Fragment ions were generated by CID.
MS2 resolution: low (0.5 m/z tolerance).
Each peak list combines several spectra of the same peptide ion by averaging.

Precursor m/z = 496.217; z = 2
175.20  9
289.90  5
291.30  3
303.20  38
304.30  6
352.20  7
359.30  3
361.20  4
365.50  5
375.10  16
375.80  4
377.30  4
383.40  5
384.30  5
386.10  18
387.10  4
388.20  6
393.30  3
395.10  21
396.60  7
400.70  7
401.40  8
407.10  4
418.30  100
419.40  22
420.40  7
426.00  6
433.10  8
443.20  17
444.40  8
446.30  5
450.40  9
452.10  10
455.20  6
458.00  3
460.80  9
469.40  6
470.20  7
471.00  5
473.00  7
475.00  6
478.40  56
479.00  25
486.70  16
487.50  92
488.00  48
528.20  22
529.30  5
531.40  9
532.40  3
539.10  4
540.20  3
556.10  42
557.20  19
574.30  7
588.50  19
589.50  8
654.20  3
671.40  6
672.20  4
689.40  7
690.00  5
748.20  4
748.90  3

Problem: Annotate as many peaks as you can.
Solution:
y1 +R	175.20
y2 +Q	303.20
y3 +D	418.30
y4 +I	531.40
y5 +G	588.50
b5	574.30
b6 +D	689.40
b3-H2O	386.10
b4-H2O	443.20
b6-H2O	671.40
prec-H2O++	487.50
y3 isotope	419.40
y4 isotope	532.40
y5 isotope	589.50

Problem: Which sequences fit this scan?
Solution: ENC(cam)GIDQR
Certainty: secure
Could also be: none in contention

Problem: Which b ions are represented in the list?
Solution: b5 and b6.